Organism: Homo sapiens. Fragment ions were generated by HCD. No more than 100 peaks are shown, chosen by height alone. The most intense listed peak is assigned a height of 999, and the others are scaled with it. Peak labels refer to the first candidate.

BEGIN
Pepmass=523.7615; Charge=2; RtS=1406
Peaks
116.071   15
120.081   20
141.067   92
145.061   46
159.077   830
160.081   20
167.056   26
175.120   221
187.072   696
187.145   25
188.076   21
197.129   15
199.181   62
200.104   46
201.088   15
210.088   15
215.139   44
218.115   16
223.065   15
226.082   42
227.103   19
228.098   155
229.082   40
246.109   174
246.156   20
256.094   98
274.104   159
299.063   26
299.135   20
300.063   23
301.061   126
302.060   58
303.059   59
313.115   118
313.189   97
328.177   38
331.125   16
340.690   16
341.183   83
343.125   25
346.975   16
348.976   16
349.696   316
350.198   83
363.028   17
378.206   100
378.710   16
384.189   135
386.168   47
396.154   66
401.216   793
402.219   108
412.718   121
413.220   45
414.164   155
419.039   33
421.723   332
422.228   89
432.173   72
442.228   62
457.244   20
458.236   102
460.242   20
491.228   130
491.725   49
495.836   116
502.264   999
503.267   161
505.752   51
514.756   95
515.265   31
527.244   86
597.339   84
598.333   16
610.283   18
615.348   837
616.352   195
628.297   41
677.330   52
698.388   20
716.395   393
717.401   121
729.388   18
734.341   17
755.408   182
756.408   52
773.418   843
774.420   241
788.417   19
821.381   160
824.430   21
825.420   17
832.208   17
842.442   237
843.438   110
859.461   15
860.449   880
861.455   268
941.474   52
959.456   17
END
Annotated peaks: 175.120 (y1 +R); 401.216 (y3 +PE); 502.264 (y4 +T); 615.348 (y5 +L); 716.395 (y6 +T); 773.418 (y7 +G); 860.449 (y8 +S); 187.072 (b2 +DA); 274.104 (b3 +S); 331.125 (b4 +G); 432.173 (b5 +T); 384.189 (y3-NH3); 597.339 (y5-H2O); 698.388 (y6-H2O); 349.696 (y6-H2O 2+); 755.408 (y7-H2O); 378.206 (y7-H2O 2+); 842.442 (y8-H2O); 421.723 (y8-H2O 2+); 457.244 (y9-H2O 2+); 256.094 (b3-H2O); 313.115 (b4-H2O); 414.164 (b5-H2O); 527.244 (b6-H2O); 628.297 (b7-H2O); 159.077 (a2); 246.109 (a3); 514.756 (prec-H2O 2+); 145.061 (internal-SG); 187.145 (internal-TL-CO); 197.129 (internal-TL-H2O); 215.139 (internal-TL); 227.103 (internal-PE); 160.081 (a2 isotope); 188.076 (b2 isotope); 350.198 (y6-H2O 2+ isotope); 378.710 (y7-H2O 2+ isotope); 402.219 (y3 isotope); 422.228 (y8-H2O 2+ isotope); 503.267 (y4 isotope); 616.352 (y5 isotope); 717.401 (y6 isotope); 756.408 (y7-H2O isotope); 774.420 (y7 isotope); 843.438 (y8-H2O isotope); 861.455 (y8 isotope)
Likeliest peptide: DASGTLTPER, 99%
Formula: C42H71N13O18; Calculated monoisotopic mass: 1045.5040 Da; Precursor mass error: +4.2 ppm; Cleavages seen: 7 of 9; Protein's organism: Homo sapiens